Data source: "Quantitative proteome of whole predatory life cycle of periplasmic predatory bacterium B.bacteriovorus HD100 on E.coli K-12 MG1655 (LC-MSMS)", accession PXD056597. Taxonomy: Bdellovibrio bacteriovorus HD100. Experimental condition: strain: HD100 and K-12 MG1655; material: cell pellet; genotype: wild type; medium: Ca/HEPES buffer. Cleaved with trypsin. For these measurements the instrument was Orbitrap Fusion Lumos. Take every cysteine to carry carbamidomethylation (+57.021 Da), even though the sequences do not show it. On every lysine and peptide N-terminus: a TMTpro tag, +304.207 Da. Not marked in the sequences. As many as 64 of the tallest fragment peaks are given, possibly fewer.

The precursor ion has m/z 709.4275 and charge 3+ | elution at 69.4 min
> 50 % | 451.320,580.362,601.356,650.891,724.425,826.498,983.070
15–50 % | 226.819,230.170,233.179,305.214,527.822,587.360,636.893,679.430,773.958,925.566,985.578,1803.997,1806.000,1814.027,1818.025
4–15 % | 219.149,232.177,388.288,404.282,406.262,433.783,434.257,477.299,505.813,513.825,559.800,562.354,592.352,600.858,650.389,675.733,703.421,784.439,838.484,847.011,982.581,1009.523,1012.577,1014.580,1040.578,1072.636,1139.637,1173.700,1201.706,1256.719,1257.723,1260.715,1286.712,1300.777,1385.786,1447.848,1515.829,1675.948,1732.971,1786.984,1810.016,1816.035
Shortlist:
- EKSTFVFVEK (firm, 99%)
Modifications: only the fixed ones
Elemental formula: C81[13C]21H163N15[15N]6O26
Theoretical neutral mass: 2125.2605 Da
Error: +0.1 ppm
Share of listed intensity explained: 54%
Backbone bonds with an ion: 9 of 9
Source protein: EF-hand domain-containing protein (Bd2723, Q6MJP7)
Location: 357-366
Taxon: Bdellovibrio bacteriovorus
Residues whose order the peaks leave open: none
Ions assigned: {"tag ion": 305.214, "a1": 406.262, "b2++": 433.783, "b1": 434.257, "y1": 451.320, "b3++": 477.299, "b4++": 527.822, "y2-H2O": 562.354, "y2": 580.362, "b5-H2O++": 592.352, "b5++": 601.356, "b6++": 650.891, "y3": 679.430, "parent-H2O+++": 703.421, "b7++": 724.425, "b8++": 773.958, "y4": 826.498, "b9++": 838.484, "y9++": 847.011, "y5": 925.566, "y6": 1072.636, "b5": 1201.706, "y8": 1260.715, "b6": 1300.777, "b7": 1447.848, "b9": 1675.948}